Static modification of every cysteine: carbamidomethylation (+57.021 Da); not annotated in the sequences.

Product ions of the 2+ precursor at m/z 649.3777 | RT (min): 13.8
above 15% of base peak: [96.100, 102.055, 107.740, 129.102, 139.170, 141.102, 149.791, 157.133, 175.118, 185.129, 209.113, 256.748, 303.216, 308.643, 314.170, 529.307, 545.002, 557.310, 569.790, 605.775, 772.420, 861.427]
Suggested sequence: IAEIVKDPEKR
Posterior probability: 0.99
Modified residues: none
Calculated mass: 1296.7402 Da
Precursor mass error: +0.5 ppm
Cleavages seen: 6 of 10
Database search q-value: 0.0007
Species: Aspergillus brasiliensis
Residues the ladder does not order: I1-A2, I4-V5, K6-D7, P8-E9
Fragment matches:
m/z 102.055: E immonium
m/z 157.133: a2
m/z 175.118: y1
m/z 185.129: b2
m/z 303.216: y2
m/z 314.170: b3
m/z 529.307: y4
m/z 557.310: y9++
m/z 772.420: y6

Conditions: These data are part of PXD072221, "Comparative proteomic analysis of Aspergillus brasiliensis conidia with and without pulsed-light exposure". Taxon: Aspergillus brasiliensis CBS 101740. Sample details: strain: CBS 101740; material: conidia; treatment: untreated control; dose: 0 J/cm2. The proteins underwent trypsin digestion. MS/MS acquired on Q Exactive HF.